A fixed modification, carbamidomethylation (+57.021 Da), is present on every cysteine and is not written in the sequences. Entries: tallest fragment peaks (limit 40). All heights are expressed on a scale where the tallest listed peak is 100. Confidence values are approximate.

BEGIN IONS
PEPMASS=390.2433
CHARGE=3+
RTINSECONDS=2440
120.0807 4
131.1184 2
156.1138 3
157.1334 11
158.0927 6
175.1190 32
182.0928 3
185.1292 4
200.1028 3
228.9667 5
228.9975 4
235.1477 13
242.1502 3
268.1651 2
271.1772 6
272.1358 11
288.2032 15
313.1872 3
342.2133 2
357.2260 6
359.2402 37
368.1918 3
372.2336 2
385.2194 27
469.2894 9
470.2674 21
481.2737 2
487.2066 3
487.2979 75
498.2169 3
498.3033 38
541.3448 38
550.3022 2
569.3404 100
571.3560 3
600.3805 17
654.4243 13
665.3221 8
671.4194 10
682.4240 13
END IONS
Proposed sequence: RDLLAIQAIR - 99%
Mods: none | Monoisotopic mass: 1167.7088 Da | Precursor error: -0.6 ppm | Intensity explained: 88% | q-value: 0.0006 | Measured neutral mass: 1167.708 Da | Residues whose order the peaks leave open: R1-D2
Fragment annotation: 569.3404 [b5] | 487.2979 [y4] | 541.3448 [a5] | 498.3033 [b4] | 359.2402 [y3] | 175.1190 [y1] | 385.2194 [b3] | 470.2674 [y4-NH3] | 600.3805 [y5] | 288.2032 [y2] | 682.4240 [b6] | 157.1334 [int. LA-CO] | 272.1358 [b2] | 671.4194 [y6] | 469.2894 [y4-H2O] | 271.1772 [y2-NH3] | 158.0927 [y1-NH3] | 357.2260 [a3] | 185.1292 [int. LA] | 313.1872 [int. AIQ] | 242.1502 [int. IQ] | 200.1028 [int. QA] | 368.1918 [b3-NH3] | 342.2133 [y3-NH3] | 481.2737 [b4-NH3]

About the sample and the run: The sample: organism: Metallosphaera javensis; material: whole cells; treatment: none (host monoculture). The proteins underwent trypsin digestion. Acquisition: HCD on Orbitrap Exploris 480.